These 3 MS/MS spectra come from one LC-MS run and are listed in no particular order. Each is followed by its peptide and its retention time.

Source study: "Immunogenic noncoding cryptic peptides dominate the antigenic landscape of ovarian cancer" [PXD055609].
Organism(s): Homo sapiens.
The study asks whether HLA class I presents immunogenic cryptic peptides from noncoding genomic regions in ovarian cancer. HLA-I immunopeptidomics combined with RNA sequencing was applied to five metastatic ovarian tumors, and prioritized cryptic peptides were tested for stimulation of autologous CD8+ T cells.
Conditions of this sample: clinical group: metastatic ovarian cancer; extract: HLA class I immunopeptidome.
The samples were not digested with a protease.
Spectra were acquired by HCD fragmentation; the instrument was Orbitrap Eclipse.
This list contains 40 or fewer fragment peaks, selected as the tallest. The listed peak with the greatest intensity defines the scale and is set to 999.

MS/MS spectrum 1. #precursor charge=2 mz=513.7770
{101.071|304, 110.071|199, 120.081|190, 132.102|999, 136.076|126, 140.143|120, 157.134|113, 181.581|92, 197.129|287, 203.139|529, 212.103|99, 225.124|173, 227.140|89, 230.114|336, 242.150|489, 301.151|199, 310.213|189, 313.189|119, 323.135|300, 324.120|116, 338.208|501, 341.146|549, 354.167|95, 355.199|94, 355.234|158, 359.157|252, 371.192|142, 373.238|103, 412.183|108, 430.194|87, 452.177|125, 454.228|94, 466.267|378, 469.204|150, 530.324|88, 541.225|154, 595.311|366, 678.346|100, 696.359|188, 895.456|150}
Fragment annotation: [(132.102, "y1 +L"), (203.139, "y2 +A"), (225.124, "b2 +(-17.03)-QL"), (338.208, "b3 +L"), (466.267, "b4 +Q"), (595.311, "b5 +E"), (696.359, "b6 +T"), (895.456, "b8 +QA"), (313.189, "y3-H2O"), (678.346, "b6-H2O"), (197.129, "a2"), (310.213, "a3"), (212.103, "internal TQ-H2O"), (230.114, "internal TQ"), (242.150, "internal LQ"), (301.151, "internal TQA"), (341.146, "internal QET-H2O"), (355.234, "internal LLQ"), (359.157, "internal QET"), (371.192, "internal LQE"), (430.194, "internal ETQA"), (101.071, "imm(Q)")]
Best hit: (-17.03)-QLLQETQAL
ID confidence: 0.99
Alternatives: none
RT (min): 118.9

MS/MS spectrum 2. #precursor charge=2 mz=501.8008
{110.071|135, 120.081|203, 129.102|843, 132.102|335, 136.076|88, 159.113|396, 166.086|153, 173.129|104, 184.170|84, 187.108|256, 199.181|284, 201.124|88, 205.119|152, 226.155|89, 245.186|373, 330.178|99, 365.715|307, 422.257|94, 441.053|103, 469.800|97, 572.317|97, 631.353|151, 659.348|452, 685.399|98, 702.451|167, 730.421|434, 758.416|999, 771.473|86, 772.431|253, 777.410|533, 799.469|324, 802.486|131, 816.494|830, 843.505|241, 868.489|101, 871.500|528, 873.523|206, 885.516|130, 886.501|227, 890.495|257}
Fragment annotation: [(132.102, "y1 +L"), (245.186, "y2 +L"), (702.451, "y6"), (816.494, "y7 +N"), (187.108, "b2 +VS"), (659.348, "b6"), (330.178, "b6 2+"), (758.416, "b7 +V"), (871.500, "b8 +L"), (799.469, "y7-NH3"), (885.516, "y8-H2O"), (886.501, "y8-NH3"), (159.113, "a2"), (631.353, "a6"), (730.421, "a7"), (843.505, "a8"), (173.129, "internal TV-CO"), (201.124, "internal TV")]
Best hit: VSNTRTVLL
ID confidence: 0.99
Alternatives: none
RT (min): 46.3

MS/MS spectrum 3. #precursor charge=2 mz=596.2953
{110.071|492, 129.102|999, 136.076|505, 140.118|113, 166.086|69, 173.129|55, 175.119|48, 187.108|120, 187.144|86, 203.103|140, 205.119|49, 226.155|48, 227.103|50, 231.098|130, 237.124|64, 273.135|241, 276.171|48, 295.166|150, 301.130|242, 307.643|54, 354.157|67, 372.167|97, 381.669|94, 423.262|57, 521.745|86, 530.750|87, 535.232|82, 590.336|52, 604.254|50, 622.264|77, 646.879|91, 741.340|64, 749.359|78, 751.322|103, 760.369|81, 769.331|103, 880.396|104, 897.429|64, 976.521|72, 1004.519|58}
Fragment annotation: [(295.166, "y2 +YL"), (423.262, "y3 +K"), (301.130, "b2 +HY"), (372.167, "b3 +A"), (535.232, "b4 +Y"), (622.264, "b5 +S"), (769.331, "b6 +F"), (897.429, "b7 +K"), (530.750, "b8 2+ +Y"), (354.157, "b3-H2O"), (604.254, "b5-H2O"), (751.322, "b6-H2O"), (880.396, "b7-NH3"), (521.745, "b8-H2O 2+"), (273.135, "a2"), (741.340, "a6"), (276.171, "internal FK"), (110.071, "imm(H)"), (136.076, "imm(Y)")]
Best hit: HYAYSFKYL
ID confidence: 0.99
Alternatives: none
RT (min): 61.1